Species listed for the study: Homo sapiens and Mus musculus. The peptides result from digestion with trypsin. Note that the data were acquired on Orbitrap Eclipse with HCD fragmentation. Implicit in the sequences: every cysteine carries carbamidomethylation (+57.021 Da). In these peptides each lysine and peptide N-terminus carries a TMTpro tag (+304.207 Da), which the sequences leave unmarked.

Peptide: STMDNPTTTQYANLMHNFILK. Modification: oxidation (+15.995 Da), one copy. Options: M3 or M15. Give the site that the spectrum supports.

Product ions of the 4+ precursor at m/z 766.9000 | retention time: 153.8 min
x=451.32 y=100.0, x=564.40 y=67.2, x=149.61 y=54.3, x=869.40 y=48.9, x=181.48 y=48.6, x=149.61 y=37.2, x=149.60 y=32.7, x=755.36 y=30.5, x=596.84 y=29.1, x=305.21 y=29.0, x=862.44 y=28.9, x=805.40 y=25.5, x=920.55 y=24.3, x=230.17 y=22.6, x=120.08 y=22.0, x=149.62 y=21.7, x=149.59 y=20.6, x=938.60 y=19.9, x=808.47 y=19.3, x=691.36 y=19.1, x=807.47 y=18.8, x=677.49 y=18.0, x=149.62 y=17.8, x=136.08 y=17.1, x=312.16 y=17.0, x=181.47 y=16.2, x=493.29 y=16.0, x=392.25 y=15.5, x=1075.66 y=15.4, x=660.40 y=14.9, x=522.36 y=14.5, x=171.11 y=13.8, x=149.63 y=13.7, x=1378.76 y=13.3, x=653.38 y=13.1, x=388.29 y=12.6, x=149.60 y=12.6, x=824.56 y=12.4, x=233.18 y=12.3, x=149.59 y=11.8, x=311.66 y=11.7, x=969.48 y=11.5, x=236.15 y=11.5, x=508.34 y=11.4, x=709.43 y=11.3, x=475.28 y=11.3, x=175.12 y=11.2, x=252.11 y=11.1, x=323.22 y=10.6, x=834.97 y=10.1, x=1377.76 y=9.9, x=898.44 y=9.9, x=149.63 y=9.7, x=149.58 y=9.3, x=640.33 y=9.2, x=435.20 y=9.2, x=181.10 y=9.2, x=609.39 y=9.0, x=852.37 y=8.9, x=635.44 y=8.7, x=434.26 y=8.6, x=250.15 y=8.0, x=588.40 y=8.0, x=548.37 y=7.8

M3 carries the modification: STM(ox)DNPTTTQYANLMHNFILK. When tested against y8^2 at 660.40, b4 at 755.36 and b5 at 869.40, the placement at M3 holds and the placement at M15 does not.

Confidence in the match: 0.99
Peak annotations:
120.08 imm(F)
136.08 imm(Y)
305.21 cleaved tag
392.25 b1
451.32 y1
475.28 b2-18
493.29 b2
564.40 y2
640.33 b3
660.40 y8^2
677.49 y3
691.36 b4-64
755.36 b4
805.40 b5-64
824.56 y4
852.37 b5-17
869.40 b5
938.60 y5
1075.66 y6